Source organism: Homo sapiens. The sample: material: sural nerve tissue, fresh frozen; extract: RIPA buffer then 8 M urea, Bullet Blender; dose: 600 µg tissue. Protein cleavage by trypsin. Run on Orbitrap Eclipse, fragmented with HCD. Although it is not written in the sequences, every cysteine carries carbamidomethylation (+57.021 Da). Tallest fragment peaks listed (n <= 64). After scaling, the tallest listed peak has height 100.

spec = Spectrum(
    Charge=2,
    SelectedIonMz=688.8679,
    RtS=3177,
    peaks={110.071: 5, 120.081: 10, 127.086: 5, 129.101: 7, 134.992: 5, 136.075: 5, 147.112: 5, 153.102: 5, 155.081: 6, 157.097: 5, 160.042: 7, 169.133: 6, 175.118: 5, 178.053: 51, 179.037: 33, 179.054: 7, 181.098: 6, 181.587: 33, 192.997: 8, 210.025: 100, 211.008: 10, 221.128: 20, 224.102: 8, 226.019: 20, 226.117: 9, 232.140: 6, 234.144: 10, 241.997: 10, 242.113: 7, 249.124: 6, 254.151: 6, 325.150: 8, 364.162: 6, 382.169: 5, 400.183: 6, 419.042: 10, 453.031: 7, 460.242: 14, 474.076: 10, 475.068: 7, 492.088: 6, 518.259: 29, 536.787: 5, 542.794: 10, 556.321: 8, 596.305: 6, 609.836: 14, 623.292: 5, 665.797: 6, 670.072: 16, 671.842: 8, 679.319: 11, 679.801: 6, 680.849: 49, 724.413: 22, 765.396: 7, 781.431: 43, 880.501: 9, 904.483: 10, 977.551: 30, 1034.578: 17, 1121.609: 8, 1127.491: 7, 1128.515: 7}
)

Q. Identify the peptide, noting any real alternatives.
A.
1. TGPSGPVGPAGAVGPR (0.99)

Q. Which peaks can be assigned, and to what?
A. 175.118 -> y1 | 556.321 -> y6 | 724.413 -> y8 | 781.431 -> y9 | 880.501 -> y10 | 977.551 -> y11 | 1034.578 -> y12 | 1121.609 -> y13 | 609.836 -> y14++ | 400.183 -> b5 | 596.305 -> b7 | 325.150 -> b4-H2O | 382.169 -> b5-H2O | 224.102 -> internal GPS-H2O | 226.117 -> internal GPA | 242.113 -> internal GPS | 254.151 -> internal GPV

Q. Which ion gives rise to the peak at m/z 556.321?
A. Peak m/z 556.321 -> y6: the last 6 residues (GAVGPR), charge 1+.